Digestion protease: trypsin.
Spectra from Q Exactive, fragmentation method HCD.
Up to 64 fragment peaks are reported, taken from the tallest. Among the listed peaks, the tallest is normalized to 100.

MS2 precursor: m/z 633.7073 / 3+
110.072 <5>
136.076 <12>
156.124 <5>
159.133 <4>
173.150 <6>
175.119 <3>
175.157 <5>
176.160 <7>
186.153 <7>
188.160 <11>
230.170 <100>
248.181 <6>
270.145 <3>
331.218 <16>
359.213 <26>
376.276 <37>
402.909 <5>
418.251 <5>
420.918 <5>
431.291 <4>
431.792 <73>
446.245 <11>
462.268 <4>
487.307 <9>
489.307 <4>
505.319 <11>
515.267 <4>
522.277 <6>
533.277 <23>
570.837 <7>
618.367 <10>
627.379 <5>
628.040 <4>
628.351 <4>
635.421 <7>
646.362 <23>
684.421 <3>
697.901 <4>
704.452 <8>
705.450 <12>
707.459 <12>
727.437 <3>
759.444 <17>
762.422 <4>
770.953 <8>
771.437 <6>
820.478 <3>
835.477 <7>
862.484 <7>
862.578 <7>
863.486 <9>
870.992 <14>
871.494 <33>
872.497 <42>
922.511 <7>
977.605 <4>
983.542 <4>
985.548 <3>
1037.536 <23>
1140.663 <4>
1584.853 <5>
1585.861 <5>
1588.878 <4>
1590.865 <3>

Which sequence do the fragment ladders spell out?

Neutral mass 1898.100 Da (precursor m/z 633.7073, 3+).

Start at 19.018 (water plus a proton) and follow the y series from the C-terminus:
y1 376.276: +357.258 = K(+229.16)
y2 505.319: +129.043 = E
y3 862.578: +357.259 = K(+229.16)
y4 977.605: +115.027 = D
y5 1140.663: +163.058 = Y
Taking the last y ion from MH+ leaves 758.44 = residues left unassigned

The b series goes from the N-terminus, and its starting value is a proton (1.007):
b1 359.213: +358.206 = E with the terminal +229.16
b2 446.245: +87.032 = S
b3 533.277: +87.032 = S
b4 646.362: +113.085 = L/I
b5 759.444: +113.082 = L/I
b6 922.511: +163.067 = Y
b7 1037.536: +115.025 = D
What remains between the final b ion and the whole peptide (MH+, less water)? 843.56 = residues left unassigned

The spectrum matches [+229.1629]-ESSLLYDK[+229.1629]EK[+229.1629], whose calculated mass is 1898.097 Da. These steps cannot tell L from I.

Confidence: firm
Annotated peaks: 376.276: y1, 505.319: y2, 862.578: y3, 431.792: y3(2+), 977.605: y4, 489.307: y4(2+), 1140.663: y5, 570.837: y5(2+), 627.379: y6(2+), 727.437: y8(2+), 770.953: y9(2+), 359.213: b1, 446.245: b2, 533.277: b3, 646.362: b4, 759.444: b5, 922.511: b6, 1037.536: b7, 697.901: b8(2+), 762.422: b9(2+), 487.307: y2-H2O, 515.267: b3-H2O, 628.351: b4-H2O, 331.218: a1, 418.251: a2, 618.367: a4, 136.076: Imm-Y, 230.170: intact tag